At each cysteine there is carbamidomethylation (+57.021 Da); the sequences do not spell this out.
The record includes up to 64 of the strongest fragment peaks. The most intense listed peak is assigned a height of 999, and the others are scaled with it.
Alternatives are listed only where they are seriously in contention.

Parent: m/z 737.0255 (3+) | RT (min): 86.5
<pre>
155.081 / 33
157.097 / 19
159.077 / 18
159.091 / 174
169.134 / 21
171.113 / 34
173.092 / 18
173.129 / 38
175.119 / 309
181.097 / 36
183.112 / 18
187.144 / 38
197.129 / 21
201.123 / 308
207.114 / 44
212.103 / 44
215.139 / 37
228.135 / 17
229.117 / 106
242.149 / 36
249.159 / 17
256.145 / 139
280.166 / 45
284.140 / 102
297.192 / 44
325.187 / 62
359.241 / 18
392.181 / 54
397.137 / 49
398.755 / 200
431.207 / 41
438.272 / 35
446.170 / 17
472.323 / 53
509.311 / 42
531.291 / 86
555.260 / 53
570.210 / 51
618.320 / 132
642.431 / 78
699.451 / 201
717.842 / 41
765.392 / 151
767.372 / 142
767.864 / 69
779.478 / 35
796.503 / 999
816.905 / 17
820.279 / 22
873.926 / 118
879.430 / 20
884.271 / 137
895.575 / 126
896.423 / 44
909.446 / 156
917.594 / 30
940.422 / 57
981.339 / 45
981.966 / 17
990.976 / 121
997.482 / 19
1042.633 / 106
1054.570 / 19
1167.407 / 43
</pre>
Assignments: y1 +R at 175.119; y3 +AL at 359.241; y4 +L at 472.323; y6 +GL at 642.431; y7 +G at 699.451; y8 +P at 796.503; y8++ at 398.755; y9 +V at 895.575; y10 +F at 1042.633; b2 +VG at 157.097; b4 +EC at 446.170; b7 +MCM(+15.99) at 884.271; b9 +PW at 1167.407; y8-NH3 at 779.478; y15-NH3++ at 873.926; b7-CH4SO at 820.279; internal-PG at 155.081; internal-VP-CO at 169.134; internal-GL at 171.113; internal-VP at 197.129; internal-PGG at 212.103; internal-GGL at 228.135; internal-PW-CO at 256.145; internal-PW at 284.140; internal-PGGL at 325.187; internal-PWF at 431.207; internal-PGGLL at 438.272; internal-PGGLLA at 509.311; Imm-W at 159.091
Top candidate: VGECMCM(+15.99)PWFVPGGLLALR
Conf.: uncertain, 50%
Could also be: VGECM(+15.99)CMPWFVPGGLLALR (uncertain, 40%)
Localization is not certain.
Protein match: Cornifelin (DPMN_054661, A0A9D4CPW3)
Position in protein: 88-106
Protein's organism: Dreissena polymorpha

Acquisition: The sample under study is from Dreissena polymorpha. Peptides were produced with trypsin as the protease. The data come from Q Exactive.